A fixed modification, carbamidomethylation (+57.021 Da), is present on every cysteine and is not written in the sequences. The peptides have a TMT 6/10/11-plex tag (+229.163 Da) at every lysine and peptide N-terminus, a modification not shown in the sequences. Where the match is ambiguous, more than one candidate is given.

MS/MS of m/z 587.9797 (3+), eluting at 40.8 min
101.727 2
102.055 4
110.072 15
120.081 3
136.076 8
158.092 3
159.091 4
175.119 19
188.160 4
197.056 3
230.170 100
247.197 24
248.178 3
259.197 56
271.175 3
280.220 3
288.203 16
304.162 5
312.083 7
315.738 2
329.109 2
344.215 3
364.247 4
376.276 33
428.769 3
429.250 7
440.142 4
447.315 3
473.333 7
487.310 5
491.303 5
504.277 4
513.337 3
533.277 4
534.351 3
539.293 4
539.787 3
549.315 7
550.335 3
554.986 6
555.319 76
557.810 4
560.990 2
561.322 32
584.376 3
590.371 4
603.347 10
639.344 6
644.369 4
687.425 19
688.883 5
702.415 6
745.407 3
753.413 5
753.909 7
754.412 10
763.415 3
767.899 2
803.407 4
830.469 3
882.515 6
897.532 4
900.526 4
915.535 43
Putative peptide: KAS[Phospho]EEEYVIR - 99%
Mods: phosphorylation on S3
Elemental formula: C69[13C]8H127N16[15N]2O26P
Calculated monoisotopic mass: 1760.9116 Da
Precursor mass error: +3.2 ppm
Intensity explained: 39%
Cleavages seen: 3 of 9
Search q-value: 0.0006
Precursor neutral mass: 1760.917 Da
Residues the ladder does not order: K1-E6, Y7-V8
Matched peaks:
101.727 2 ?
102.055 4 imm(E)
110.072 15 ?
120.081 3 ?
136.076 8 imm(Y)
158.092 3 y_1-17
159.091 4 ?
175.119 19 y_1
188.160 4 ?
197.056 3 ?
230.170 100 tag ion
247.197 24 ?
248.178 3 ?
259.197 56 ?
271.175 3 y_2-17
280.220 3 ?
288.203 16 y_2
304.162 5 ?
312.083 7 ?
315.738 2 ?
329.109 2 ?
344.215 3 ?
364.247 4 b_3-98^2
376.276 33 ?
428.769 3 b_4-98^2
429.250 7 ?
440.142 4 ?
447.315 3 ?
473.333 7 ?
487.310 5 ?
491.303 5 ?
504.277 4 ?
513.337 3 ?
533.277 4 b_5-18^2
534.351 3 ?
539.293 4 ?
539.787 3 ?
549.315 7 ?
550.335 3 y_4
554.986 6 ?
555.319 76 prec-98^3
557.810 4 b_6-98^2
560.990 2 ?
561.322 32 ?
584.376 3 ?
590.371 4 ?
603.347 10 ?
639.344 6 b_7-98^2
644.369 4 ?
687.425 19 ?
688.883 5 b_8-98^2
702.415 6 ?
745.407 3 b_9-98^2
753.413 5 ?
753.909 7 ?
754.412 10 ?
763.415 3 ?
767.899 2 ?
803.407 4 ?
830.469 3 ?
882.515 6 ?
897.532 4 ?
900.526 4 ?
915.535 43 ?

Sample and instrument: Organism of origin: Mus musculus. The sample: material: liver; extract: phosphopeptides (IMAC enrichment). The peptides result from digestion with trypsin. Fragment spectra were generated by HCD and measured on Q Exactive Plus.